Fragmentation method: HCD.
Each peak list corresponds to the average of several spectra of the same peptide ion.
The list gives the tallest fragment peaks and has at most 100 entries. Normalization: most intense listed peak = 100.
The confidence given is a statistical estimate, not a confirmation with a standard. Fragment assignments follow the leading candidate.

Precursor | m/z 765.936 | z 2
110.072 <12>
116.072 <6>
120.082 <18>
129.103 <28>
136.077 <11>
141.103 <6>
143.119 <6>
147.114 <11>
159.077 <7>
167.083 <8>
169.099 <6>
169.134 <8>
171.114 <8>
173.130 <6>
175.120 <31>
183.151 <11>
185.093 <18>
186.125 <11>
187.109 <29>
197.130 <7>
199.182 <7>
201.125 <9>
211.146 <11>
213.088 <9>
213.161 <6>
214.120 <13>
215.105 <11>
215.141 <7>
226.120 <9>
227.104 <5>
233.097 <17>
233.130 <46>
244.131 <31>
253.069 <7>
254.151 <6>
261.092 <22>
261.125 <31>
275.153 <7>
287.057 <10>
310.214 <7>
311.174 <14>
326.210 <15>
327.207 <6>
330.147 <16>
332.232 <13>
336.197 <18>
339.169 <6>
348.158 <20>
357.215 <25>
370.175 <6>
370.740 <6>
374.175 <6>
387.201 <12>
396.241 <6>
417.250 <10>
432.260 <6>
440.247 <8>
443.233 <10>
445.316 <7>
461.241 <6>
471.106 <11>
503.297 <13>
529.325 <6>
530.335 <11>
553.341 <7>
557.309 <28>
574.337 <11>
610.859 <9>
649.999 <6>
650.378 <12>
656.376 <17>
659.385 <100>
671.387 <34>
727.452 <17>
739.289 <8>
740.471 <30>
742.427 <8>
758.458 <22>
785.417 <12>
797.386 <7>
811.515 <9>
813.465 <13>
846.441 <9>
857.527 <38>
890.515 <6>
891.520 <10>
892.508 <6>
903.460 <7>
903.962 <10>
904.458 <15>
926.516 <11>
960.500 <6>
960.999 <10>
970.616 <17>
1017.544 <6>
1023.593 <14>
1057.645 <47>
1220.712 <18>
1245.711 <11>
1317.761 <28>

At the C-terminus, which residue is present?
Lysine, K.

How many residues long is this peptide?
Residue count: 14.

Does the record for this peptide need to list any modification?
Yes, this peptide has carbamylation on the N-terminus.

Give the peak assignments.
147.11 = y1 | 332.23 = y3 | 445.32 = y4 | 758.46 = y7 | 857.53 = y8 | 970.62 = y9 | 1057.65 = y10 | 529.33 = y10++ | 1220.71 = y11 | 610.86 = y11++ | 1317.76 = y12 | 659.39 = y12++ | 214.12 = b2 | 311.17 = b3 | 129.10 = y1-H2O | 650.38 = y12-H2O++ | 186.13 = a2 | 327.21 = int. IVN | 330.15 = int. PYS-H2O | 348.16 = int. PYS | 461.24 = int. LPYS | 136.08 = immonium Y

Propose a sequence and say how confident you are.
(carb)-GLPYSIVNQALGKK
Assignment confidence: 99%

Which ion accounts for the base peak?
m/z 659.385 represents y12++, namely the last 12 residues (PYSIVNQALGKK), charge 2+.

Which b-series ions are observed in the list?
b2 and b3.